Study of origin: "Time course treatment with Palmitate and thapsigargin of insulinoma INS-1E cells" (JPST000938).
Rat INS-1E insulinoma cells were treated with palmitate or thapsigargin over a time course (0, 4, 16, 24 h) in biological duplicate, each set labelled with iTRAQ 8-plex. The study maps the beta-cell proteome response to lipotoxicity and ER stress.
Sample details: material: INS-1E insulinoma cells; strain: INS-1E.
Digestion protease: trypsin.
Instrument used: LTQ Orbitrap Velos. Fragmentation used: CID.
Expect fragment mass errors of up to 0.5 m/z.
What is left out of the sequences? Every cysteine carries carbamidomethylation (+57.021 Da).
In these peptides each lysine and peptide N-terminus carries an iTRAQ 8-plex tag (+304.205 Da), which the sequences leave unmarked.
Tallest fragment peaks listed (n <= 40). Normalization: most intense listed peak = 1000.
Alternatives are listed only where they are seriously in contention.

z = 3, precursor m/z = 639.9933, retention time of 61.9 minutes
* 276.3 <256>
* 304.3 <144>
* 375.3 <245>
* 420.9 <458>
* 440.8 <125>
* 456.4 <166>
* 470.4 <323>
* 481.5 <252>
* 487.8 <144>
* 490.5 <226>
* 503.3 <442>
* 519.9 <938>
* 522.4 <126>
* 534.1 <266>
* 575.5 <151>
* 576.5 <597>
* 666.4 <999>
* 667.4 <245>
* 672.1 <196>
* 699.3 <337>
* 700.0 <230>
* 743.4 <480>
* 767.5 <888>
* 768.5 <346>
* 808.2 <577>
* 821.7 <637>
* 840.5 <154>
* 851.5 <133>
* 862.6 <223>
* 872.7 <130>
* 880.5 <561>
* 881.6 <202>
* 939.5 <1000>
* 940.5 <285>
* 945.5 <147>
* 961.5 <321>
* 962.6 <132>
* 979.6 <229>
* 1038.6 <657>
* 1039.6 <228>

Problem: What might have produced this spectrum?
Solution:
- YCDPVVLTYQAER (confidence 99%)

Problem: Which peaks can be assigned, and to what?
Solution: b5 = 939.5 | y5 = 666.4 | b6^2 = 519.9 | y6 = 767.5 | b6 = 1038.6 | b7^2 = 576.5 | b11^2 = 808.2 | y7 = 880.5 | b3 = 743.4 | y4 = 503.3 | y6 13C = 768.5 | b5 13C = 940.5 | y8-H2O^2 = 481.5 | y5 13C = 667.4 | y3 = 375.3 | y8 = 979.6 | b6 13C = 1039.6 | y8^2 = 490.5 | y7-H2O = 862.6 | y7 13C = 881.6 | b4 = 840.5 | y2 = 304.3 | b12^2 = 872.7 | y7^2 = 440.8

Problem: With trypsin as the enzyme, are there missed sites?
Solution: None were missed.